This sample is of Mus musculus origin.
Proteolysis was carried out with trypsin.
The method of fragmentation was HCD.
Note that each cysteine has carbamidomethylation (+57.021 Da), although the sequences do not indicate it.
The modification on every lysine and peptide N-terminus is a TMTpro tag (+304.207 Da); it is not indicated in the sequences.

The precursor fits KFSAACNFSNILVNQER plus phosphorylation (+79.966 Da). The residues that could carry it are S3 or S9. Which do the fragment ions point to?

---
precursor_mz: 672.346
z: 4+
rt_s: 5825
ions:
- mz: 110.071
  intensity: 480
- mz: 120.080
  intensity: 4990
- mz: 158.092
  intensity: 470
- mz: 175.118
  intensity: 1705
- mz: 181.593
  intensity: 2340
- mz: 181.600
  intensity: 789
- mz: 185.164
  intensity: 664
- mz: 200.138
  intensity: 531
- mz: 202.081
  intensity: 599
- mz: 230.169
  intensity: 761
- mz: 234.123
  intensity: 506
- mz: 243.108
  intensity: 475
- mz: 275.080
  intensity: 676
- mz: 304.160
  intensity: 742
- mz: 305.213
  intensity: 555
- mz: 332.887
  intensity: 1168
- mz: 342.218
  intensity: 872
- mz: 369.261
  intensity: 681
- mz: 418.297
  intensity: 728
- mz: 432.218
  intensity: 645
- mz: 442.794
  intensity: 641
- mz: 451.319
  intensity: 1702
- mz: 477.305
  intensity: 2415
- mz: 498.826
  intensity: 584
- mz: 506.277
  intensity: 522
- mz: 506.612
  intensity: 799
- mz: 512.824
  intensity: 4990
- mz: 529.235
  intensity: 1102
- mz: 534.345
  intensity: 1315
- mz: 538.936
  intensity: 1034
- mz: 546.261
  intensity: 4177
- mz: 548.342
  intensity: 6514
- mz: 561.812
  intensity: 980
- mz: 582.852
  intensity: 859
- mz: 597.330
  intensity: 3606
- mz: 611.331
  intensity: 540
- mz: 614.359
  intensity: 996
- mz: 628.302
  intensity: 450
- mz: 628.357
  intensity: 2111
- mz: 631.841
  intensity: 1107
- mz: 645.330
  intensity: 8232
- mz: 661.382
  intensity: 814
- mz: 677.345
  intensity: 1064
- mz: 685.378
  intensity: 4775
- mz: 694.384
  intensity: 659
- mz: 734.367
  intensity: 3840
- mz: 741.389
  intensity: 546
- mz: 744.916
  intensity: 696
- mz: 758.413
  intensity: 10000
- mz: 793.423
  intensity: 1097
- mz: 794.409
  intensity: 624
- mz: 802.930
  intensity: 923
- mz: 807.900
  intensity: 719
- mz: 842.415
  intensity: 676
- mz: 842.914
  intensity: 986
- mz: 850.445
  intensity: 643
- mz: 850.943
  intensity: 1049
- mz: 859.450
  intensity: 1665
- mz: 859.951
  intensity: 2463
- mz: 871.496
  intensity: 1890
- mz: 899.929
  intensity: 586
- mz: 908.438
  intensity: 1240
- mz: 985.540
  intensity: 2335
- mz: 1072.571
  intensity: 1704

The observation of b5^2 at 597.330, b7^2 at 734.367 and y9 at 1072.571 is consistent with S3 and inconsistent with S9. The site turns out to be S3: KFS[Phospho]AACNFSNILVNQER.

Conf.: 0.99
Identified fragments:
- 175.118: y1 +R
- 304.160: y2 +E
- 432.218: y3 +Q
- 546.261: y4 +N
- 645.330: y5 +V
- 758.413: y6 +L
- 871.496: y7 +I
- 985.540: y8 +N
- 1072.571: y9 +S
- 369.261: b1^2 +K
- 442.794: b2^2 +F
- 561.812: b4^2 +S[Phospho]A
- 597.330: b5^2 +A
- 677.345: b6^2 +C
- 734.367: b7^2 +N
- 807.900: b8^2 +F
- 908.438: b10^2 +SN
- 158.092: y1-NH3
- 529.235: y4-NH3
- 628.302: y5-NH3
- 741.389: y6-NH3
- 477.305: b3-H3PO4^2
- 512.824: b4-H3PO4^2
- 548.342: b5-H3PO4^2
- 628.357: b6-H3PO4^2
- 685.378: b7-H3PO4^2
- 842.415: b9-H2O^2
- 859.450: b10-H3PO4^2
- 899.929: b10-NH3^2
- 202.081: int(SN)
- 243.108: int(NQ)
- 275.080: int(CN)
- 120.080: immonium F
- 305.213: tag ion
- 842.914: b9-H2O^2 M+1
- 859.951: b10-H3PO4^2 M+1